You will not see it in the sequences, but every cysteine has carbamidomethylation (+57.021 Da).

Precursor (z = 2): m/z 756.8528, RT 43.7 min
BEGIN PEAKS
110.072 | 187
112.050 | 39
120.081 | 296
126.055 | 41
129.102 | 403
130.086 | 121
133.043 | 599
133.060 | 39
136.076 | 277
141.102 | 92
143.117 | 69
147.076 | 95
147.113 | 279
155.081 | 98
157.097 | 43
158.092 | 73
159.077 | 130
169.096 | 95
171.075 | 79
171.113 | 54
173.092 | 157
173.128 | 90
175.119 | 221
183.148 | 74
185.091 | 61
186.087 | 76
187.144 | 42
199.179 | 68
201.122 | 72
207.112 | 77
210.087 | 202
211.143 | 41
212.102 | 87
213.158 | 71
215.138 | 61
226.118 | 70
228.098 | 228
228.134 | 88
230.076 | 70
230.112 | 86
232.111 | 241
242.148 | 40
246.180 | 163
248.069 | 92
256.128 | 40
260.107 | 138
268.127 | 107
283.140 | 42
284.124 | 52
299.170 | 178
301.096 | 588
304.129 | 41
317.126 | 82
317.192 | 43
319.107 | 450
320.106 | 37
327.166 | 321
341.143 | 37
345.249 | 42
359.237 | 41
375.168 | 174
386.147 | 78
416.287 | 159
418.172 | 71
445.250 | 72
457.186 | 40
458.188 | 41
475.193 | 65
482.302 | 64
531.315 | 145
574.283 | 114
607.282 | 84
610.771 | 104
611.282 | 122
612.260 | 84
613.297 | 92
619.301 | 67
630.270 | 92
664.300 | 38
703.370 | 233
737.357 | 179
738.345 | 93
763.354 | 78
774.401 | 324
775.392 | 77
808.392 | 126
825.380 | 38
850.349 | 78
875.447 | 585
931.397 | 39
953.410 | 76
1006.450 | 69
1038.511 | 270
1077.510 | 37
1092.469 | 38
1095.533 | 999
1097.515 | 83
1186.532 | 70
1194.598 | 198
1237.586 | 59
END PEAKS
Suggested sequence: ASCVGYTAGDDAVVK - very strong
PTMs: only the fixed ones
Chemical formula: C63H101N17O24S
Calculated monoisotopic mass: 1511.6926 Da
Precursor mass error: -1.0 ppm
Share of listed intensity explained: 48%
Bond coverage: 12 of 14
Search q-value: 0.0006
Species: Giardia intestinalis
Order taken from the database: A1-S2, G9-D10
What each peak is:
129.10 y1-H2O
130.09 y1-NH3
133.04 Imm-C(cam)
136.08 Imm-Y
147.11 y1
159.08 b2
212.10 TAG-H2O internal
230.11 TAG internal
246.18 y2
301.10 b3-H2O
317.13 CVG internal
319.11 b3
345.25 y3
416.29 y4
418.17 b4
457.19 b5-H2O
475.19 b5
531.32 y5
703.37 y7
774.40 y8
875.45 y9
1038.51 y10
1077.51 y11-H2O
1095.53 y11
1194.60 y12

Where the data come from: The sample originates from Giardia lamblia ATCC 50803. Recorded for this sample: material: trophozoite cells; medium: TYI-S-33; strain: WB-C6; genotype: parental, metronidazole sensitive. Digest: trypsin. Measured on Q Exactive Plus (HCD).